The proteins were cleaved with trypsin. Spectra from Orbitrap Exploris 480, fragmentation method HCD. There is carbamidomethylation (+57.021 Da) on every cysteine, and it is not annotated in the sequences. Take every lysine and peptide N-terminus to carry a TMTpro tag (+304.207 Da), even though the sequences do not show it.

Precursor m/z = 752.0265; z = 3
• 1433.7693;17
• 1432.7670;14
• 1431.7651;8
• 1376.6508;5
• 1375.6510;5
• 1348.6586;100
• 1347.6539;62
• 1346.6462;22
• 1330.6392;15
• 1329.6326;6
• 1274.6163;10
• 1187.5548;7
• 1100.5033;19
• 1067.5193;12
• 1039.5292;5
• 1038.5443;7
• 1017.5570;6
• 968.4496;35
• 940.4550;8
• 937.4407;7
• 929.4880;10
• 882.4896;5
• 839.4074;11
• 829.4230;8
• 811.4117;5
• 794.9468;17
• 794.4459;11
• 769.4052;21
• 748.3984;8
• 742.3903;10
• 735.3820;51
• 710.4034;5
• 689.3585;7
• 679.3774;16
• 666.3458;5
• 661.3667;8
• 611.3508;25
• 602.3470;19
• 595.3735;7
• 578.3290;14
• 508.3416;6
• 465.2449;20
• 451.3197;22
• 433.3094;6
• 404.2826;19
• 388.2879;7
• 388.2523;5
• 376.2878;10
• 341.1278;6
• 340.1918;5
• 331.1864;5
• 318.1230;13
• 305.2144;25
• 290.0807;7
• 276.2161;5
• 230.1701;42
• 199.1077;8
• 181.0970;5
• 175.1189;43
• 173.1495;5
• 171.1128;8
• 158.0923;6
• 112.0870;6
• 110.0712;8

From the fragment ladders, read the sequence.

Neutral mass 2253.058 Da (precursor m/z 752.0265, 3+).

The y series goes from the C-terminus, and its starting value is water plus a proton (19.018):
y1 451.3197: +432.3019 = K(+304.21)
y2 611.3508: +160.0311 = C(+57.02)
y3 742.3903: +131.0395 = M
y4 829.4230: +87.0327 = S
y 1187.5548: +358.1318 = residues not identified by this step
Interval from the last y ion to the full peptide (MH+): 1066.51 = residues not identified by this step

Series: b; read from: N-terminus; start: a proton (1.007):
b1 465.2449: +464.2376 = C(+57.02) with the terminal +304.21
b2 578.3290: +113.0841 = L/I
b3 679.3774: +101.0484 = T
b4 839.4074: +160.0300 = C(+57.02)
b5 968.4496: +129.0422 = E
b6 1067.5193: +99.0697 = V

Reading, N- to C-terminus: CLTCEV<358.1318>SMCK (unresolved stretches are given as masses). Any L could be I.

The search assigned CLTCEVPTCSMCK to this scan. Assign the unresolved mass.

The gap of 358.1318 is PTC(+57.02), calculated 358.131.
Peptide mass: 2253.058 Da (calculated).

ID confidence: firm, 99%
Peak labels:
305.2144 → tag ion
433.3094 → y1-H2O+
451.3197 → y1+
465.2449 → b1+
578.3290 → b2+
611.3508 → y2+
661.3667 → b3-H2O+
679.3774 → b3+
742.3903 → y3+
811.4117 → y4-H2O+
829.4230 → y4+
839.4074 → b4+
940.4550 → a5+
968.4496 → b5+
1039.5292 → a6+
1067.5193 → b6+
1187.5548 → y7+